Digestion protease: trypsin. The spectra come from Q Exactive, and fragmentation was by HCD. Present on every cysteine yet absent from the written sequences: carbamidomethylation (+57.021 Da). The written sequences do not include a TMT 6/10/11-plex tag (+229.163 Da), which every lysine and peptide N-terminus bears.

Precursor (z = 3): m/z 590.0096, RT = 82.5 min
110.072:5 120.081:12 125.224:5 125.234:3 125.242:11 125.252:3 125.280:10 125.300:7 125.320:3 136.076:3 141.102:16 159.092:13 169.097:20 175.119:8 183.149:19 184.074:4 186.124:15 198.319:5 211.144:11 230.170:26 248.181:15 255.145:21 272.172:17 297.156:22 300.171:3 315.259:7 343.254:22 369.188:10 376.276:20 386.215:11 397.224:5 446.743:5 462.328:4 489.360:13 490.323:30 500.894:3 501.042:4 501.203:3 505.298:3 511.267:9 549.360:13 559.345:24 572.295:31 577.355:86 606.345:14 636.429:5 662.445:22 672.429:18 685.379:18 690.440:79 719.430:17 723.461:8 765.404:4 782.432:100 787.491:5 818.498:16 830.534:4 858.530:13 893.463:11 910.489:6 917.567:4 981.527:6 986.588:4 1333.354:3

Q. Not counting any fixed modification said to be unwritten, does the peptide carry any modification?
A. No, nothing to report.

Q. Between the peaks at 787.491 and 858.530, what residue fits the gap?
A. The interval measures 71.039 and matches alanine (A), residue mass 71.037.

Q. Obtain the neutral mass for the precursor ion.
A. First m/z − 1.00728, then × 3: 1767.007 Da.

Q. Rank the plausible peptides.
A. LFSLPAQPLWNPR
P(correct): 99%
Alternative assignments: -

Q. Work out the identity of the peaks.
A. [(120.081, "imm F"), (141.102, "internal PA-28"), (159.092, "imm W"), (169.097, "internal PA"), (175.119, "y1"), (183.149, "internal LP-28"), (211.144, "internal LP"), (230.170, "intact tag"), (255.145, "y2-17"), (272.172, "y2"), (297.156, "internal PAQ"), (300.171, "internal LW"), (315.259, "a1"), (343.254, "b1"), (369.188, "y3-17"), (386.215, "y3"), (397.224, "internal PLW"), (462.328, "a2"), (490.323, "b2"), (511.267, "internal PLWN"), (549.360, "a3"), (559.345, "b3-18"), (572.295, "y4"), (577.355, "b3"), (662.445, "a4"), (672.429, "b4-18"), (685.379, "y5"), (690.440, "b4"), (765.404, "y6-17"), (782.432, "y6"), (787.491, "b5"), (830.534, "a6"), (858.530, "b6"), (893.463, "y7-17"), (910.489, "y7"), (981.527, "y8"), (986.588, "b7")]

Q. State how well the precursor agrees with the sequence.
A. By calculation the m/z is 590.0084, which means an error of +2.0 ppm.